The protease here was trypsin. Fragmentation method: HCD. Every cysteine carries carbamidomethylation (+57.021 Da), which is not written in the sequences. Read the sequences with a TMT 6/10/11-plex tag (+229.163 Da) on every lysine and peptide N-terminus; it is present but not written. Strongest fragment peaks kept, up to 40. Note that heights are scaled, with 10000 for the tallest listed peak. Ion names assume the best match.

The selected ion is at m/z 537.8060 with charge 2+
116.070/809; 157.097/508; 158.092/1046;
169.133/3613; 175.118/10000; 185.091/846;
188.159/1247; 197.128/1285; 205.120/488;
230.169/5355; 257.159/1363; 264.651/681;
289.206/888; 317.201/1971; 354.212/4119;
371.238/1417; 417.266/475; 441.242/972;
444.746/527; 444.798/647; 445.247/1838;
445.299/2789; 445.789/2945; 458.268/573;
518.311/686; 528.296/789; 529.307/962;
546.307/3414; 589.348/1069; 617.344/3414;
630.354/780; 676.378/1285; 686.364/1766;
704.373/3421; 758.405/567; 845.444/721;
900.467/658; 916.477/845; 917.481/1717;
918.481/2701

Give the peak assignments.
int SP-CO = 157.097, y1-NH3 = 158.092, int PV-CO = 169.133, y1 = 175.118, int SP = 185.091, int PV = 197.128, whole tag = 230.169, y2-NH3 = 257.159, a1 = 289.206, b1 = 317.201, y3-NH3 = 354.212, y3 = 371.238, a2 = 417.266, y4-NH3 = 441.242, y4 = 458.268, a3 = 518.311, b3-H2O = 528.296, y5 = 529.307, b3 = 546.307, a4 = 589.348, b4 = 617.344, y6 = 630.354, a5 = 676.378, b5-H2O = 686.364, b5 = 704.373, y7 = 758.405

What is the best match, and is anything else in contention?
SQTASPVR (0.99)

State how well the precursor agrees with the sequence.
The expected m/z is 537.8089, making the error -5.4 ppm.

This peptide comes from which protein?
Mitochondria-eating protein (SPATA18, A0A671YB77), residues 456 to 463.

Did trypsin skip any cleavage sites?
None were missed.

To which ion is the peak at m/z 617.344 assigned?
For m/z 617.344, the assignment is b4: the first 4 residues (SQTA), charge 1+.